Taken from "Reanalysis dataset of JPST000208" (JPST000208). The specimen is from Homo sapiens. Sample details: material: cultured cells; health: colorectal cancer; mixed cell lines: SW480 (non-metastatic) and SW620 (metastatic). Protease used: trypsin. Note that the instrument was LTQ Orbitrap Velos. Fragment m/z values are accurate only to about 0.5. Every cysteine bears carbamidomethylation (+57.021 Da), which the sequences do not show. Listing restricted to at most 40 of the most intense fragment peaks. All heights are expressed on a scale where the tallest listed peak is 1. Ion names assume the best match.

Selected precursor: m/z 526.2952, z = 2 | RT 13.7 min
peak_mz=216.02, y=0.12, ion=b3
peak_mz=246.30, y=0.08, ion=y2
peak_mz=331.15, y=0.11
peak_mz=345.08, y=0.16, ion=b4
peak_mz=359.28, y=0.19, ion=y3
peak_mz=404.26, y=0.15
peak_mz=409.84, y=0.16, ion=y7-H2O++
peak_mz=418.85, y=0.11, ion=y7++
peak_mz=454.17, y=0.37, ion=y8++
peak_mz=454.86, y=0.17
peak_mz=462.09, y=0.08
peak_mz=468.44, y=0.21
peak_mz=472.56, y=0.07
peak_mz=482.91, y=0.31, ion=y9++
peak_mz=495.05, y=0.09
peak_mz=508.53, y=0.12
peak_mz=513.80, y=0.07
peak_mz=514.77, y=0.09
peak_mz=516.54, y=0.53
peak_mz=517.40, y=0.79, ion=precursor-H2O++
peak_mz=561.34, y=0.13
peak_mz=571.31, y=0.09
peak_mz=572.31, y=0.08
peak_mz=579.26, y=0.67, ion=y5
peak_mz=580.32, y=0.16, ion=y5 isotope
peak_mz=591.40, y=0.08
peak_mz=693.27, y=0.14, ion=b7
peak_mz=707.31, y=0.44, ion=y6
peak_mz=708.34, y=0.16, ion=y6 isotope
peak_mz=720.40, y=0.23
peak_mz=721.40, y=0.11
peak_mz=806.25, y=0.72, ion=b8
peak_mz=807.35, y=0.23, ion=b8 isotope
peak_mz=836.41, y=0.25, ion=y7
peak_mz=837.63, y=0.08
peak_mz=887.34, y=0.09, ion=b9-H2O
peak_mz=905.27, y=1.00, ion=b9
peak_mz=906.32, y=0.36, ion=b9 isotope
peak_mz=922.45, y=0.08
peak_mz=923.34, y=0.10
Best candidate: SGAEKGYLVK
Estimated probability: 0.99
Lower-ranked matches: -
Molecular formula: C47H78N12O15; Calculated monoisotopic mass: 1050.5710 Da; Backbone bonds with an ion: 8 of 9; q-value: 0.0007; Protein's organism: Homo sapiens; Observed mass: 1050.576 Da